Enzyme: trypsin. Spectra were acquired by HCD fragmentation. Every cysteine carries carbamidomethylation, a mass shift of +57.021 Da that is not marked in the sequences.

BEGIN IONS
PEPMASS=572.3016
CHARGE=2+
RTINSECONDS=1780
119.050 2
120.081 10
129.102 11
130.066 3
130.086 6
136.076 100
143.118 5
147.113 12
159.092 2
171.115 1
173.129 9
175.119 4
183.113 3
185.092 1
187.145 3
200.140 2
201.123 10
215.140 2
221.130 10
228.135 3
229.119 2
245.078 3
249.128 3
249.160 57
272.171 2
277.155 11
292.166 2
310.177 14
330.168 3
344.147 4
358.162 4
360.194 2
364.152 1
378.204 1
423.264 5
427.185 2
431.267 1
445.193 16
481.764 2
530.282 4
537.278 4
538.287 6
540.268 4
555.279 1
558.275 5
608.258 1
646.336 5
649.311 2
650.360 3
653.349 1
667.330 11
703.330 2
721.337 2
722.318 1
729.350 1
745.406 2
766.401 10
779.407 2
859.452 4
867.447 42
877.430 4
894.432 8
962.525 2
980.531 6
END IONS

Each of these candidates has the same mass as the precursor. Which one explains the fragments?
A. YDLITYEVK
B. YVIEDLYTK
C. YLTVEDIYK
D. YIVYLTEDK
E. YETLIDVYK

Choose C, YLTVEDIYK.

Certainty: 99%
Labelled peaks:
147.113 y1 +K
310.177 y2 +Y
423.264 y3 +I
538.287 y4 +D
667.330 y5 +E
766.401 y6 +V
867.447 y7 +T
980.531 y8 +L
277.155 b2 +YL
378.204 b3 +T
721.337 b6 +VED
129.102 y1-H2O
130.086 y1-NH3
292.166 y2-H2O
962.525 y8-H2O
481.764 y8-H2O++
360.194 b3-H2O
703.330 b6-H2O
249.160 a2
173.129 internal TV-CO
183.113 internal TV-H2O
187.145 internal LT-CO
201.123 internal TV
215.140 internal LT
229.119 internal VE
245.078 internal ED
330.168 internal TVE
344.147 internal VED
358.162 internal EDI
445.193 internal TVED
136.076 imm Y